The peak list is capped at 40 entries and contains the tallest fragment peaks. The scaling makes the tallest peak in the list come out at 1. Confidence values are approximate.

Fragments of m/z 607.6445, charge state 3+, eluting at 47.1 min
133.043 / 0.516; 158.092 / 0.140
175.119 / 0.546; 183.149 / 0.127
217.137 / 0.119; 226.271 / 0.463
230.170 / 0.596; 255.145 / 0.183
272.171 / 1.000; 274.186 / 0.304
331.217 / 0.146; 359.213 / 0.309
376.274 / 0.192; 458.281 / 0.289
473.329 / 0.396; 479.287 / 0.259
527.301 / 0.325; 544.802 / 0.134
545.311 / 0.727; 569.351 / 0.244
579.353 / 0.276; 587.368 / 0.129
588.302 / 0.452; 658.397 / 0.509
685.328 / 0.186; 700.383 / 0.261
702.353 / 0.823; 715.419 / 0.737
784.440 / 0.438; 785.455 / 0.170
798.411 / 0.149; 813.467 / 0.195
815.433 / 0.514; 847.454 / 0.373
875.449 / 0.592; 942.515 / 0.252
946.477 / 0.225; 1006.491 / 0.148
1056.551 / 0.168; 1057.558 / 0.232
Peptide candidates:
- [+229.1629]-EVSLGC[+57.0215]MLNGQEVR (almost certain)
Modifications: a TMT 6/10/11-plex tag on the N-terminus and carbamidomethylation on C6
Elemental formula: C72[13C]4H130N21[15N]O25S2
Calculated monoisotopic mass: 1819.9123 Da
Bond coverage: 10 of 13
Observed mass: 1819.912 Da
Identified fragments: y1+ (175.119), y2+ (274.186), y6+ (702.353), y7+ (815.433), y8+ (946.477), b1+ (359.213), b2+ (458.281), b3+ (545.311), b4+ (658.397), b5+ (715.419), b6+ (875.449), b7+ (1006.491), y1-NH3+ (158.092), y6-NH3+ (685.328), y7-NH3+ (798.411), b3-H2O+ (527.301), a1+ (331.217), a6+ (847.454), Imm-C(cam) (133.043), cleaved tag (230.170)

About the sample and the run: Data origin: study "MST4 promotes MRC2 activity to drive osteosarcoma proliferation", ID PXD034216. Material from Homo sapiens was analysed. Sample details: strain: SaOS-2; material: osteosarcoma cells; tmt mix: MST4 overexpression and empty vector control, three replicates each. Digestion enzyme: trypsin. How were the spectra acquired? On Orbitrap Fusion, using HCD.